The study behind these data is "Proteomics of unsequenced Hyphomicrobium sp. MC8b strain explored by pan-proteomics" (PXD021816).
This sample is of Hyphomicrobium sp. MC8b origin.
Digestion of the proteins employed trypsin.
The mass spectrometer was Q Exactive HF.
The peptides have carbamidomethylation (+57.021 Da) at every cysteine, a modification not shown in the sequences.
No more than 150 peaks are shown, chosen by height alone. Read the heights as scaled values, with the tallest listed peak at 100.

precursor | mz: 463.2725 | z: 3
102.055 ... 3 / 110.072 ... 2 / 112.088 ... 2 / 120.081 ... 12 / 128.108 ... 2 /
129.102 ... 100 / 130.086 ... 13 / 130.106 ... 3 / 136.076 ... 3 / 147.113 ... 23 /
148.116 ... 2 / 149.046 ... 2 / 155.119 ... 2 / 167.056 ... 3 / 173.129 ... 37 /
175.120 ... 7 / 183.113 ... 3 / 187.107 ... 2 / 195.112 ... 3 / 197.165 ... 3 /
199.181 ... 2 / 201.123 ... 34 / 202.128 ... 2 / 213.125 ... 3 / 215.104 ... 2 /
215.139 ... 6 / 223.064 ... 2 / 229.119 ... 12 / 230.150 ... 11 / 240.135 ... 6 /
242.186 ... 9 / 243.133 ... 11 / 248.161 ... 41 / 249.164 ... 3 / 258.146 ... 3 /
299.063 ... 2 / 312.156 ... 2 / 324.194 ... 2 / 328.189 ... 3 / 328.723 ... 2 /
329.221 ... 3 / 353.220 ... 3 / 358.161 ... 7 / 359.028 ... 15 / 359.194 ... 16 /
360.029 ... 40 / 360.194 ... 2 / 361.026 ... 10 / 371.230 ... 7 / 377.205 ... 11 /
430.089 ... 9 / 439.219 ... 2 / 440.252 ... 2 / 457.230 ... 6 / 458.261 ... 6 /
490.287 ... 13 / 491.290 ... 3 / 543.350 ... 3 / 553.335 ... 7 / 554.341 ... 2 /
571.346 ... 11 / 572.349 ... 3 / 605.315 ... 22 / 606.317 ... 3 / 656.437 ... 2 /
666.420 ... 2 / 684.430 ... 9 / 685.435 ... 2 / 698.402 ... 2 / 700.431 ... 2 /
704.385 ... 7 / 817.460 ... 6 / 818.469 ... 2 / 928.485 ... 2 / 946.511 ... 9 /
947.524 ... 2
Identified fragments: none made
Proposed sequence: unknown